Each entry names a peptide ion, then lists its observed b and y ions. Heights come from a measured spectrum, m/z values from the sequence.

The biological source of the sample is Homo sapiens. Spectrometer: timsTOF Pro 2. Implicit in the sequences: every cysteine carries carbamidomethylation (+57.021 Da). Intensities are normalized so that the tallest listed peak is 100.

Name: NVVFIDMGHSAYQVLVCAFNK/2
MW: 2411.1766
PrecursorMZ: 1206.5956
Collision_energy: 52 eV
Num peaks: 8
460.255 32 b(4)
573.340 100 b(5)
688.366 26 b(6)
738.360 12 y(6)
851.444 31 y(7)
876.428 58 b(8)
1462.678 27 b(13)
1593.784 13 y(14)

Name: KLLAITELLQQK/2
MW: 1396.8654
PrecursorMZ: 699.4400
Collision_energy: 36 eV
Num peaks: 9
355.270 100 b(3)
758.441 53 y(6)
859.488 21 y(7)
882.566 19 b(8)
972.572 62 y(8)
995.650 72 b(9)
1043.609 21 y(9)
1156.694 21 y(10)
1269.778 19 y(11)

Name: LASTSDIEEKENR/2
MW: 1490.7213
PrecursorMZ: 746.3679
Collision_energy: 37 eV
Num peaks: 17
272.160 100 b(3)
289.162 45 y(2)
418.204 59 y(3)
460.240 44 b(5)
546.299 55 y(4)
575.267 67 b(6)
675.342 74 y(5)
688.351 27 b(7)
804.385 80 y(6)
817.394 29 b(8)
917.469 77 y(7)
946.436 12 b(9)
1032.496 94 y(8)
1119.528 43 y(9)
1220.575 13 y(10)
1307.607 67 y(11)
1378.645 32 y(12)

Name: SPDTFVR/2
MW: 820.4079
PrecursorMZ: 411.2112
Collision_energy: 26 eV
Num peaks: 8
274.187 21 y(2)
300.119 7 b(3)
421.256 32 y(3)
522.303 65 y(4)
548.235 18 b(5)
637.330 100 y(5)
647.304 14 b(6)
734.383 15 y(6)

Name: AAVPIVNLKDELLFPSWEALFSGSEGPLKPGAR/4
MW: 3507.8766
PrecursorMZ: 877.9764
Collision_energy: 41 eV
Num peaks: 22
143.081 55 b(2)
242.150 100 b(3)
398.245 83 y(8)(2+)
400.230 98 y(4)
452.287 27 b(5)
528.325 29 y(5)
534.793 24 y(11)(2+)
551.355 22 b(6)
578.309 55 y(12)(2+)
651.844 47 y(13)(2+)
708.386 23 y(14)(2+)
743.904 12 y(15)(2+)
795.484 15 y(8)
901.465 52 y(17)(2+)
944.981 88 y(18)(2+)
993.508 87 y(19)(2+)
1011.558 49 y(10)
1067.042 11 y(20)(2+)
1068.580 11 y(11)
1302.680 29 y(13)
1376.815 13 b(13)
1615.844 24 y(16)